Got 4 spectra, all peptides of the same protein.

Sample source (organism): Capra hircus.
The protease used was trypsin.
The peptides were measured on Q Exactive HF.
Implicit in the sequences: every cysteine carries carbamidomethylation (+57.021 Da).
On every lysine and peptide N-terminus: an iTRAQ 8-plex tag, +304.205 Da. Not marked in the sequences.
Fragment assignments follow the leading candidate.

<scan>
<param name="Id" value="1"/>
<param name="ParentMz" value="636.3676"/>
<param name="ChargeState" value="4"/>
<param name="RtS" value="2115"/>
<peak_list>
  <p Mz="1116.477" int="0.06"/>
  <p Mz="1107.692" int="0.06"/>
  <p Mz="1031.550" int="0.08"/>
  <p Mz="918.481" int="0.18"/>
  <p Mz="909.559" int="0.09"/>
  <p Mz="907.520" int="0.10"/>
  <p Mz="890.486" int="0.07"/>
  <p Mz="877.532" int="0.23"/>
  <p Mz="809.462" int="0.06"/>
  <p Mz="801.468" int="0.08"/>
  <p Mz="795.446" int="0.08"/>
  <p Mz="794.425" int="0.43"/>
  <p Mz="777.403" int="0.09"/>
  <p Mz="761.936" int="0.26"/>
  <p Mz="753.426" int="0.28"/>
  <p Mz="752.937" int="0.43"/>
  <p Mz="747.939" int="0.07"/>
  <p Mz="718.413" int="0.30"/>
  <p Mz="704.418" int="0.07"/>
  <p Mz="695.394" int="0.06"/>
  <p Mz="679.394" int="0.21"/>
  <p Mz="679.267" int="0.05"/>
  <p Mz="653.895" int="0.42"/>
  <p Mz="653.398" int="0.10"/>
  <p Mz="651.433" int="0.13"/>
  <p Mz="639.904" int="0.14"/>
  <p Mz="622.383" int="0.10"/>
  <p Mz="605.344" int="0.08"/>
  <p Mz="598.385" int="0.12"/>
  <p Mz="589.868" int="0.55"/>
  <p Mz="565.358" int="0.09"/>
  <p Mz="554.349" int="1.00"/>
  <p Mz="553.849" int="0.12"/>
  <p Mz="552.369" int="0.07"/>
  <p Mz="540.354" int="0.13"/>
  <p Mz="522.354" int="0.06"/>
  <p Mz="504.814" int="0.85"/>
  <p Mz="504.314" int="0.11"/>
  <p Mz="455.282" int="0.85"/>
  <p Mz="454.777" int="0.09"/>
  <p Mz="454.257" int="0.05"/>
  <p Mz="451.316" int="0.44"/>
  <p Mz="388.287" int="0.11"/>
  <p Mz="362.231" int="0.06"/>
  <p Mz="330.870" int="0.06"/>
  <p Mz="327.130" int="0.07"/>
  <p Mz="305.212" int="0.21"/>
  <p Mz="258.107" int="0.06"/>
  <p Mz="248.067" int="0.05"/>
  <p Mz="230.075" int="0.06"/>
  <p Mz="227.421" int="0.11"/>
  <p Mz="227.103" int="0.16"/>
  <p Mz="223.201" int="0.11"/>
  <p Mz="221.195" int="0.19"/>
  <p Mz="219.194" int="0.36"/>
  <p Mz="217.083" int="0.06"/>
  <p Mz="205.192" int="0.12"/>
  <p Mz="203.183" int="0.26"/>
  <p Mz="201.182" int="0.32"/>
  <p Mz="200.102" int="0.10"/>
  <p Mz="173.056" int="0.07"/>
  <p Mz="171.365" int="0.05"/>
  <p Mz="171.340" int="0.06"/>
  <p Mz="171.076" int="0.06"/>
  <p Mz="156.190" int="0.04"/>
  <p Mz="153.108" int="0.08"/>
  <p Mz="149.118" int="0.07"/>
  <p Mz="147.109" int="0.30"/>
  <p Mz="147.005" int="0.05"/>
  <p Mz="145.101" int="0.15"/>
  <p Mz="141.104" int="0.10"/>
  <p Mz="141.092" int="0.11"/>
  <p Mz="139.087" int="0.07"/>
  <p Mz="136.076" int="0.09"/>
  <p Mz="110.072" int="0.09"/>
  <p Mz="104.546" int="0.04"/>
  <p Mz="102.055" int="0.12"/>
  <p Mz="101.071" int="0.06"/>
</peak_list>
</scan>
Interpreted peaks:
451.316 → y1+ +K
565.358 → y2+ +N
622.383 → y3+ +G
679.394 → y4+ +G
794.425 → y5+ +D
907.520 → y6+ +L
454.257 → y6++
362.231 → b1+ +G
909.559 → b3+ +KD
455.282 → b3++
504.814 → b4++ +V
1107.692 → b5+ +V
554.349 → b5++
589.868 → b6++ +A
653.895 → b7++ +Q
718.413 → b8++ +E
761.936 → b9++ +S
605.344 → y3-NH3+
777.403 → y5-NH3+
890.486 → y6-NH3+
752.937 → b9-H2O++
753.426 → b9-NH3++
809.462 → b10-H2O++
173.056 → DG internal
200.102 → AQ internal
230.075 → DGG internal
258.107 → QE internal
101.071 → imm(Q)
102.055 → imm(E)
305.212 → whole tag
Likeliest peptide: GKDVVAQESLLDGGNK
Estimated probability: 0.99
Not ruled out: none found

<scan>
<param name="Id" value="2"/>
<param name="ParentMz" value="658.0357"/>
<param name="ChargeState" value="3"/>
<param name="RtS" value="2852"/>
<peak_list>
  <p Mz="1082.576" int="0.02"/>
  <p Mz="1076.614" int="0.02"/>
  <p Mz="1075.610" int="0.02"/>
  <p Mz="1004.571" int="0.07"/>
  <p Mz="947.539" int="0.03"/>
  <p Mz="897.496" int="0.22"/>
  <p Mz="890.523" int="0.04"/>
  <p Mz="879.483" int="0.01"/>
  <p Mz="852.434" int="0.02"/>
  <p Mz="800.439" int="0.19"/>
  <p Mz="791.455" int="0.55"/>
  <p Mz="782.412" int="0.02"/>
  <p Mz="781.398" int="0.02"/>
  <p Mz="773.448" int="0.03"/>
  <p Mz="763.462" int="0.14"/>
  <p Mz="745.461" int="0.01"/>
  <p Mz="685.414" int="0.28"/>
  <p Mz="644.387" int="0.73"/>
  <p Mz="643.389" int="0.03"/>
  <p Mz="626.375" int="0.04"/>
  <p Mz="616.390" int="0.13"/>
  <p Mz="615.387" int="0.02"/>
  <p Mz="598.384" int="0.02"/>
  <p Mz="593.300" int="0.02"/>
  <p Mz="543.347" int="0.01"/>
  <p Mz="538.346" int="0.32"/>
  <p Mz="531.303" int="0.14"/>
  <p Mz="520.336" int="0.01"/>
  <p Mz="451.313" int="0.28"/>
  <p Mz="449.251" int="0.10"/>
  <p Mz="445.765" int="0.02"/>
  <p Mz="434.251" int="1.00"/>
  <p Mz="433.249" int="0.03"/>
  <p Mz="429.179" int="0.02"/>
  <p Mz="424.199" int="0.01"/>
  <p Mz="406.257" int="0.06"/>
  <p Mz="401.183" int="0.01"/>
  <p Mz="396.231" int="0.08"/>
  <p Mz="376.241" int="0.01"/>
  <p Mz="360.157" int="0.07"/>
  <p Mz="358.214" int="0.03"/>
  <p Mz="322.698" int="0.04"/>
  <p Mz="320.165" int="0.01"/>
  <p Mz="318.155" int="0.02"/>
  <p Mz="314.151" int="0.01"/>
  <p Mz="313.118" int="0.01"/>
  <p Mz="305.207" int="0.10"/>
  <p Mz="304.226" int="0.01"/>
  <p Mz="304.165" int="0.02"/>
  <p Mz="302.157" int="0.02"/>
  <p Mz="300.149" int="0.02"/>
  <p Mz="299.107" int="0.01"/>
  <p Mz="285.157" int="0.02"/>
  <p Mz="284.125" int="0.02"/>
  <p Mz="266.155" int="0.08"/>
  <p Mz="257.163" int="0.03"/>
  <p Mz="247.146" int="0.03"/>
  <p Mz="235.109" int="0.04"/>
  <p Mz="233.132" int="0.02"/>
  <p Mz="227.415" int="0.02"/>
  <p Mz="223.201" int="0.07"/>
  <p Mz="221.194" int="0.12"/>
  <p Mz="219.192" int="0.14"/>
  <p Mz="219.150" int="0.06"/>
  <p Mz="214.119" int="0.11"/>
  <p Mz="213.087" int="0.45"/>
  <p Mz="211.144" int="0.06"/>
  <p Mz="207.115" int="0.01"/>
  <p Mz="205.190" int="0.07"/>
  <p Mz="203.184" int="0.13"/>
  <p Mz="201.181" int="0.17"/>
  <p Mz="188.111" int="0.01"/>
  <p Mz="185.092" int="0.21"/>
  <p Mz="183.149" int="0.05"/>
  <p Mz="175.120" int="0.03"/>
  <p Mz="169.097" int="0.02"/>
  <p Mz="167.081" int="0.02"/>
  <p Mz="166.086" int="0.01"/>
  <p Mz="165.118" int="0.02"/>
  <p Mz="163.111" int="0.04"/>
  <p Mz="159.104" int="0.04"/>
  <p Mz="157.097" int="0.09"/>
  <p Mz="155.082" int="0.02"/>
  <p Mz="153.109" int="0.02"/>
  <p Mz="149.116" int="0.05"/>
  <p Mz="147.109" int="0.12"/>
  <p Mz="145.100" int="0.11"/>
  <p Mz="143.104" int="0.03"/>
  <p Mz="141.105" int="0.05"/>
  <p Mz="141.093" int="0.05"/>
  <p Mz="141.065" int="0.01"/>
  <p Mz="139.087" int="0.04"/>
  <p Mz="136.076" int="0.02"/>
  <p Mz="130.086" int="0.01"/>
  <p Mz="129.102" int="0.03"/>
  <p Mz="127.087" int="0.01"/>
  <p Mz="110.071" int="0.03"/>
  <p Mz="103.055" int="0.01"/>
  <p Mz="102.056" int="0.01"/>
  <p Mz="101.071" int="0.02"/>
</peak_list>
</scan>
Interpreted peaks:
451.313 → y1+ +K
538.346 → y2+ +S
685.414 → y3+ +F
800.439 → y4+ +D
897.496 → y5+ +P
449.251 → y5++
1082.576 → y8+ +GGA
434.251 → b1+ +E
531.303 → b2+ +P
644.387 → b3+ +L
791.455 → b4+ +F
890.523 → b5+ +V
947.539 → b6+ +G
1004.571 → b7+ +G
1075.610 → b8+ +A
520.336 → y2-H2O+
879.483 → y5-H2O+
626.375 → b3-H2O+
773.448 → b4-H2O+
406.257 → a1+
616.390 → a3+
763.462 → a4+
129.102 → VG-CO internal
157.097 → VG internal
169.097 → AP internal
183.149 → PL-CO internal
185.092 → PD-CO internal
211.144 → PL internal
213.087 → PD internal
214.119 → VGG internal
304.165 → FVG internal
102.056 → imm(E)
1076.614 → b8+ 13C
Likeliest peptide: EPLFVGGAPDFSK
Estimated probability: 0.99
Not ruled out: none found

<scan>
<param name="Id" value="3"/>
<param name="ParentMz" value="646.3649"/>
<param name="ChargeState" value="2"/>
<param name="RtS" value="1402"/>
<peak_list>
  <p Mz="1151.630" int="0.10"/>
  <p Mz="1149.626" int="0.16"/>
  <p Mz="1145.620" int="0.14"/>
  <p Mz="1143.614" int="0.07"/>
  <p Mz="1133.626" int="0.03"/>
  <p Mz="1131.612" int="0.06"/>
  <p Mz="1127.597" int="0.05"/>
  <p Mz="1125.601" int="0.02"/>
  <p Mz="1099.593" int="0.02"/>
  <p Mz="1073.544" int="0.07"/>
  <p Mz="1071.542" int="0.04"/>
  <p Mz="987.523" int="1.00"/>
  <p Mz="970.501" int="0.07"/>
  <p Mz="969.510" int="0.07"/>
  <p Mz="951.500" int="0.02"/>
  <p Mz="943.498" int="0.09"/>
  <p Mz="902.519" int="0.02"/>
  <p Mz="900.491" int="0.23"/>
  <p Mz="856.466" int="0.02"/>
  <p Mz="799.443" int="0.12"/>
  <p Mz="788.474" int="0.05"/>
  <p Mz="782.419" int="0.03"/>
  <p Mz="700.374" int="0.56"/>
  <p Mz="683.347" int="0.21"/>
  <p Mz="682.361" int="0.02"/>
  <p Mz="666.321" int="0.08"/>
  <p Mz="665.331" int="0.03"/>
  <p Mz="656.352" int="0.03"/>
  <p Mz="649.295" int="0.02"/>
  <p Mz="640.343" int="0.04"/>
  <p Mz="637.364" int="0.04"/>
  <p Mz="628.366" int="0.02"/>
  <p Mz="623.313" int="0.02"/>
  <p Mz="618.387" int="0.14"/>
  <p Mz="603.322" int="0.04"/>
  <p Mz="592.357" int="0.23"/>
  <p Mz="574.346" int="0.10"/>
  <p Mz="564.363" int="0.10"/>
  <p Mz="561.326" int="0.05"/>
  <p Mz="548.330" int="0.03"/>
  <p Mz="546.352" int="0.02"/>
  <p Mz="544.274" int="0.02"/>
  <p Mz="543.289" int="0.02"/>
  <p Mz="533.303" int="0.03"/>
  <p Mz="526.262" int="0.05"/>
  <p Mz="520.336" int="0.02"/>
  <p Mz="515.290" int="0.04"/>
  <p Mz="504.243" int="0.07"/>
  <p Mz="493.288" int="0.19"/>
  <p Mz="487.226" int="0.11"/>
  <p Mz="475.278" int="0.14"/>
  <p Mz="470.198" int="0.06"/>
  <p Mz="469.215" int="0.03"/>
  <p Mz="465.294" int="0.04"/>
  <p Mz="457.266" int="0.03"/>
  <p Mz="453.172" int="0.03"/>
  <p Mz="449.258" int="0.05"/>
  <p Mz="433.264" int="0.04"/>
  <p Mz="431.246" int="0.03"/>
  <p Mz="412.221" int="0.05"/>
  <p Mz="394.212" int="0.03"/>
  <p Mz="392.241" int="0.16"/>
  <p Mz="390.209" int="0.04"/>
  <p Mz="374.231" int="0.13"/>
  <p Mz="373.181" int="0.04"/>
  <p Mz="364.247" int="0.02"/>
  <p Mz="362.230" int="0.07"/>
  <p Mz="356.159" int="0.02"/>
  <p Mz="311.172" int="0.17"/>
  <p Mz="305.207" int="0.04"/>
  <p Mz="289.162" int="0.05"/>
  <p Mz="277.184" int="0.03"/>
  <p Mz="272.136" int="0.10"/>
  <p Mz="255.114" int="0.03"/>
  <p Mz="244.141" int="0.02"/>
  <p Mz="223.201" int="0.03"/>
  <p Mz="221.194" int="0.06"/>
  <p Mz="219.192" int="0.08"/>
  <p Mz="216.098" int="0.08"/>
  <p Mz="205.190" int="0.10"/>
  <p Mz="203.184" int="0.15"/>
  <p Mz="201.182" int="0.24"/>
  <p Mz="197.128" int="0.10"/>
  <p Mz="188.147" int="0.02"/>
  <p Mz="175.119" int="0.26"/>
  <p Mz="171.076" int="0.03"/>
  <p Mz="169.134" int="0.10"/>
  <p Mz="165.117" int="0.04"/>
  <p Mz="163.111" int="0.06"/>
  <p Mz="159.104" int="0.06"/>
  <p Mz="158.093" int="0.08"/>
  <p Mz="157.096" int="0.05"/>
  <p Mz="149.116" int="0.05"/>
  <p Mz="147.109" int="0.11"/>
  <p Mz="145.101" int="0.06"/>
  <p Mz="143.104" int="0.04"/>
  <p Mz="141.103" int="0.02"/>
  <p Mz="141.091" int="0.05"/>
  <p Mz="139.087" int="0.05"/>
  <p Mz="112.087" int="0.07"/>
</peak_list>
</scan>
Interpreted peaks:
175.119 → y1+ +R
289.162 → y2+ +N
390.209 → y3+ +T
504.243 → y4+ +N
603.322 → y5+ +V
700.374 → y6+ +P
799.443 → y7+ +V
900.491 → y8+ +T
392.241 → b1+ +S
493.288 → b2+ +T
592.357 → b3+ +V
788.474 → b5+ +PV
902.519 → b6+ +N
158.093 → y1-NH3+
272.136 → y2-NH3+
373.181 → y3-NH3+
487.226 → y4-NH3+
682.361 → y6-H2O+
683.347 → y6-NH3+
782.419 → y7-NH3+
475.278 → b2-H2O+
574.346 → b3-H2O+
1099.593 → b8-H2O+
364.247 → a1+
465.294 → a2+
564.363 → a3+
637.364 → parent-H2O++
311.172 → PVN internal
412.221 → PVNT internal
526.262 → PVNTN internal
112.087 → imm(R-NH3)
Likeliest peptide: STVPVNTNR
Estimated probability: 0.99
Not ruled out: none found

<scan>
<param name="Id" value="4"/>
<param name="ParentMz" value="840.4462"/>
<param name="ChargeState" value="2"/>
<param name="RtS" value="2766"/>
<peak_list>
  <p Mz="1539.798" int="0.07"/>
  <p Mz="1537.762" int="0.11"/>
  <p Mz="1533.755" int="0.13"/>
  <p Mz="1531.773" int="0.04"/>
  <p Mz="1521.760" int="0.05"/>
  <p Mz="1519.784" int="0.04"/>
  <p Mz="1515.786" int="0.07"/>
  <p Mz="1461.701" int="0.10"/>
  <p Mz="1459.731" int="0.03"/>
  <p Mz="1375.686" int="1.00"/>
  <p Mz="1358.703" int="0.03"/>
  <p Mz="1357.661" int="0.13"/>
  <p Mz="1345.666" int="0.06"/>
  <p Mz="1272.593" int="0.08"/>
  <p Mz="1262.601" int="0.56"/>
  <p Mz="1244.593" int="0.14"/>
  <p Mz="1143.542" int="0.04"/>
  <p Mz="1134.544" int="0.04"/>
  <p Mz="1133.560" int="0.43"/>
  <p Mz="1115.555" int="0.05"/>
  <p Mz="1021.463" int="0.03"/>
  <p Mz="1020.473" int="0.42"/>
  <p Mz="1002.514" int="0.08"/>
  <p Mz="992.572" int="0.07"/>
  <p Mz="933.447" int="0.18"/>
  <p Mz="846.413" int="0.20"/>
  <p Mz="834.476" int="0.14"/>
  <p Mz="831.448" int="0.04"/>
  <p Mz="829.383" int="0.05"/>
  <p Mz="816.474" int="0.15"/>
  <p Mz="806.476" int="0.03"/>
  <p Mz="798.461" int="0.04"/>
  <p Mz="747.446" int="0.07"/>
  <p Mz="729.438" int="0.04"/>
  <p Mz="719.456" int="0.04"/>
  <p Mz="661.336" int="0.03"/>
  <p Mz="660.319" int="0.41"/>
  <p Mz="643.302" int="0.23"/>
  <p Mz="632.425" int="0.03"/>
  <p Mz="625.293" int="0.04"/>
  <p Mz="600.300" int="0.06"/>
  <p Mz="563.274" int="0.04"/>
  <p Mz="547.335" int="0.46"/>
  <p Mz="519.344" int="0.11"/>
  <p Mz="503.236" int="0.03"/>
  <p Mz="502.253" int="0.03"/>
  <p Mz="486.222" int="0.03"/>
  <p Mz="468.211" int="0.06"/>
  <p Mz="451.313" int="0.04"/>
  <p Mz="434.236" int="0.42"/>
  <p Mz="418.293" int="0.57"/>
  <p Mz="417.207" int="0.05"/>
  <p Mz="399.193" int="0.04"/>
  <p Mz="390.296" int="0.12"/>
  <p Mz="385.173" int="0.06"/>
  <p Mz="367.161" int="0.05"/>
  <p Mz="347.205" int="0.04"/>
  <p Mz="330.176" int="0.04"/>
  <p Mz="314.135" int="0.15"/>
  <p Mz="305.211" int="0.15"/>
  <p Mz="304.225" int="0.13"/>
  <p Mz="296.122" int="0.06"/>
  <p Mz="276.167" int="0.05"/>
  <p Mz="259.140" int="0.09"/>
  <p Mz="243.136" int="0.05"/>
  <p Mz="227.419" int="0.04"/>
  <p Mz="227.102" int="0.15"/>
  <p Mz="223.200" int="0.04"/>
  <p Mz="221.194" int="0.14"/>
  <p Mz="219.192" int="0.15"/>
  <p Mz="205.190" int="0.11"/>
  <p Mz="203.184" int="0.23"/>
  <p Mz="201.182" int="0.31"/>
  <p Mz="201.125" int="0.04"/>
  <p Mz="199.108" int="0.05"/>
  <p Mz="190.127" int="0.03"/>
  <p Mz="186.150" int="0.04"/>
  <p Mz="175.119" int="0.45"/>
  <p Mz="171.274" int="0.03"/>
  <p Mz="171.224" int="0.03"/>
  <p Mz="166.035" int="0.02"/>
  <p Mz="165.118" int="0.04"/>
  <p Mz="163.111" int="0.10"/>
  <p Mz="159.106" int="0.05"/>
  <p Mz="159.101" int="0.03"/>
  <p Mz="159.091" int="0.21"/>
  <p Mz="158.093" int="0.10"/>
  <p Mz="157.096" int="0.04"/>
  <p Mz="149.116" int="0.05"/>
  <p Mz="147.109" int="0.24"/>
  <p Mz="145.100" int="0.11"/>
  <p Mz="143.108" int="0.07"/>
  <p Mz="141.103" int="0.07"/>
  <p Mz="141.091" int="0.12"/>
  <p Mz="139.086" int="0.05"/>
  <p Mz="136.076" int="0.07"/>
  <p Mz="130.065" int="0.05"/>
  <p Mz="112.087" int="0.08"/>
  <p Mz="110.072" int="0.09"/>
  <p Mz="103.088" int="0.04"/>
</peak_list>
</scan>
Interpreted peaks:
175.119 → y1+ +R
276.167 → y2+ +T
347.205 → y3+ +A
434.236 → y4+ +S
563.274 → y5+ +E
660.319 → y6+ +P
846.413 → y7+ +W
933.447 → y8+ +S
1020.473 → y9+ +S
1133.560 → y10+ +L
1262.601 → y11+ +E
418.293 → b1+ +L
547.335 → b2+ +E
747.446 → b4+ +LS
834.476 → b5+ +S
158.093 → y1-NH3+
259.140 → y2-NH3+
330.176 → y3-NH3+
417.207 → y4-NH3+
643.302 → y6-NH3+
829.383 → y7-NH3+
1115.555 → y10-H2O+
1244.593 → y11-H2O+
729.438 → b4-H2O+
816.474 → b5-H2O+
390.296 → a1+
519.344 → a2+
632.425 → a3+
719.456 → a4+
831.448 → parent-H2O++
199.108 → PE-CO internal
201.125 → LS internal
227.102 → PE internal
243.136 → EL internal
296.122 → PES-H2O internal
314.135 → PES internal
385.173 → PESA internal
486.222 → PESAT internal
112.087 → imm(R-NH3)
159.091 → imm(W)
305.211 → whole tag
Likeliest peptide: LELSSWPESATR
Estimated probability: 0.99
Not ruled out: none found

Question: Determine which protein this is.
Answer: Agrin (AGRN, A0A452DTQ8).